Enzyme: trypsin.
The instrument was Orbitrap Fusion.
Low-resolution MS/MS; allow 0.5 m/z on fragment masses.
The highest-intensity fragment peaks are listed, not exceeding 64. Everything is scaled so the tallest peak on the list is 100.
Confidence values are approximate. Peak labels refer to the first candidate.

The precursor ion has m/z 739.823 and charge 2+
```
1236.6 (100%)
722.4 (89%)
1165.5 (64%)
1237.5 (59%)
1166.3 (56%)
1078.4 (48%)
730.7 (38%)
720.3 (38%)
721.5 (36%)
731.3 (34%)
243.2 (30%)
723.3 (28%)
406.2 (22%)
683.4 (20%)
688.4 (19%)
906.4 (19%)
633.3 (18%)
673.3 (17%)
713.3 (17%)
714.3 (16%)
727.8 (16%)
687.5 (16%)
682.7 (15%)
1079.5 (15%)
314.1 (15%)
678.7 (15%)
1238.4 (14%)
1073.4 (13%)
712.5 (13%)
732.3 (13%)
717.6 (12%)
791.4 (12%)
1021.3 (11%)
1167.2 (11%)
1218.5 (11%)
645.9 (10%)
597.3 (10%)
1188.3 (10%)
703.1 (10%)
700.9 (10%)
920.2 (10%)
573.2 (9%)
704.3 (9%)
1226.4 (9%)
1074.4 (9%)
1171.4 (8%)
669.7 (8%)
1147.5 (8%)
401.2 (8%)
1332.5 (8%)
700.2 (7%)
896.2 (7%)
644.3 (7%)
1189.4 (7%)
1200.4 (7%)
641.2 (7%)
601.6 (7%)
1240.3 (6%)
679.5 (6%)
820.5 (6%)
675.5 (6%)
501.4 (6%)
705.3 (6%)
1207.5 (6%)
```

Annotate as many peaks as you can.
406.2 y4+
633.3 y6+
720.3 y7+
791.4 y8+
906.4 y9+
1021.3 y10+
1078.4 y11+
1165.5 y12+
1236.6 y13+
682.7 y14++
243.2 b2+
314.1 b3+
401.2 b4+
573.2 b6+
688.4 b7+
1073.4 b11+
1332.5 b14+
501.4 y5-H2O+
1147.5 y12-H2O+
1218.5 y13-H2O+
1171.4 b12-NH3+
730.7 prec-H2O++
1074.4 b11+ isotope
1079.5 y11+ isotope
1166.3 y12+ isotope
1237.5 y13+ isotope

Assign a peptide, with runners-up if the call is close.
NQASGDDASNIDGSK [99%]

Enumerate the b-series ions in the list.
b2, b3, b4, b6, b7, b11 and b14.